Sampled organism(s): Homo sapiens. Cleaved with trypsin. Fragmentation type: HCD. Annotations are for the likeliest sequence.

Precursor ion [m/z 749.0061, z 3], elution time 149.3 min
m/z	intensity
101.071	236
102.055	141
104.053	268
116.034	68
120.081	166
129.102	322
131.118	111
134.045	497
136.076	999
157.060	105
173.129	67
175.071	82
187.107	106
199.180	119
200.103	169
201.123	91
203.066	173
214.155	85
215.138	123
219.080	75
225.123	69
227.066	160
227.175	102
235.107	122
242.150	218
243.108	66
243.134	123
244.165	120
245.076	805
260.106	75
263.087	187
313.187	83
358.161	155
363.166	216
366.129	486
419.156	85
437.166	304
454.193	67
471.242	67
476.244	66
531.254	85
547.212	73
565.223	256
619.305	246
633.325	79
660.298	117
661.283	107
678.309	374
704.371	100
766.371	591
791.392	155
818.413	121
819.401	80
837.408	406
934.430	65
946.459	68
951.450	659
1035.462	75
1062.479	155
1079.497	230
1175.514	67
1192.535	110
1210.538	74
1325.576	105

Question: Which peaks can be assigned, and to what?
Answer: 101.071 is immonium Q, 102.055 is immonium E, 104.053 is immonium M, 116.034 is y1-H2O, 120.081 is immonium F, 134.045 is y1, 136.076 is immonium Y, 173.129 is internal SL-CO, 175.071 is a2, 199.180 is internal LL-CO, 200.103 is internal AQ, 201.123 is internal SL, 203.066 is b2, 214.155 is internal QL-CO, 215.138 is internal LE-CO, 225.123 is internal LE-H2O, 227.175 is internal LL, 235.107 is internal YA, 242.150 is internal QL, 243.108 is internal QN, 243.134 is internal LE, 245.076 is y2-H2O, 260.106 is internal MQ, 263.087 is y2, 313.187 is internal AQL, 358.161 is y3-H2O, 363.166 is internal YAQ, 366.129 is b3, 419.156 is b4-H2O, 437.166 is b4, 471.242 is internal LLED, 531.254 is y9-H2O²⁺, 547.212 is b5-H2O, 565.223 is b5, 619.305 is y5, 660.298 is b6-H2O, 661.283 is b6-NH3, 678.309 is b6, 766.371 is y6, 791.392 is b7, 819.401 is y7-H2O, 837.408 is y7, 934.430 is y8-NH3, 951.450 is y8, 1035.462 is b9, 1062.479 is y9-NH3, 1192.535 is y10-H2O, 1325.576 is y11

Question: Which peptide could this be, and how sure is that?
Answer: SDYAQLLEDMQNAFRSLED - 99%